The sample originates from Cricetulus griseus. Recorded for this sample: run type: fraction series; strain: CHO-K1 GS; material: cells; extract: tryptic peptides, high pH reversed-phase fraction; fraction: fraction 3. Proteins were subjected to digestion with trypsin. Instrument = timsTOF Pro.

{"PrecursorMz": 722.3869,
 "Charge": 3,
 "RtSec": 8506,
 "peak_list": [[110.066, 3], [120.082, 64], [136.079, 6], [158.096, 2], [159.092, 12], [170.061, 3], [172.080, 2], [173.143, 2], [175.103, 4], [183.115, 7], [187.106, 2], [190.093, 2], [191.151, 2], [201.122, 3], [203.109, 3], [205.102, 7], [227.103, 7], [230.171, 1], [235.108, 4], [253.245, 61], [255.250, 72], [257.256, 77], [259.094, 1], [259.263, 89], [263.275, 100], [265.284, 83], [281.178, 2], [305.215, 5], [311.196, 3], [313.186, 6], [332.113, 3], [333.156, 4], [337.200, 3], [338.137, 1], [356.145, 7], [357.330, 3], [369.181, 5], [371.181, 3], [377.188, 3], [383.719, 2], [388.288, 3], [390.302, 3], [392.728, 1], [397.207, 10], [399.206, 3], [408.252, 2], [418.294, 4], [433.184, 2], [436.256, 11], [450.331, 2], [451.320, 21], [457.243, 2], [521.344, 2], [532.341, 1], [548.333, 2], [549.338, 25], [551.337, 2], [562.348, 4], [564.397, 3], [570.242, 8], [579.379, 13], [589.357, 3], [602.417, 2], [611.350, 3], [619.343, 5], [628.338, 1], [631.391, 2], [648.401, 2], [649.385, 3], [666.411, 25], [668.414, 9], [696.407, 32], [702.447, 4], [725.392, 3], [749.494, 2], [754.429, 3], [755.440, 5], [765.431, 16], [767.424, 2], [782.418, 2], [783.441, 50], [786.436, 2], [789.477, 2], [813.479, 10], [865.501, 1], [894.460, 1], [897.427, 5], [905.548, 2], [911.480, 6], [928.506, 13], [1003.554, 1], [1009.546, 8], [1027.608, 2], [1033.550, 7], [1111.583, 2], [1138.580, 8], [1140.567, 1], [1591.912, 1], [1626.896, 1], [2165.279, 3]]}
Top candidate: (tmtpro)-MLFSPEEVDFSQK(tmtpro)
How sure: confident, 99%
PTMs: a TMTpro tag on the N-terminus and a TMTpro tag on K13 | Formula: C86[13C]14H155N17[15N]4O29S | Mass error: +0.8 ppm | Bonds covered: 10 of 12 | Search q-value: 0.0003 | Precursor neutral mass: 2164.139 Da | Order not shown by the fragments: P5-E7
Fragment matches:
- immonium F, 120.08
- whole tag, 305.22
- internal PEE-H2O, 338.14
- internal PEE, 356.15
- b1, 436.26
- y1, 451.32
- a2, 521.34
- b2, 549.34
- y2-NH3, 562.35
- internal PEEVD, 570.24
- y2, 579.38
- y3-H2O, 648.40
- y3-NH3, 649.39
- y3, 666.41
- a3, 668.41
- b3, 696.41
- a4, 755.44
- b4-H2O, 765.43
- b4, 783.44
- y4, 813.48
- y5-NH3, 911.48
- y5, 928.51
- b7, 1138.58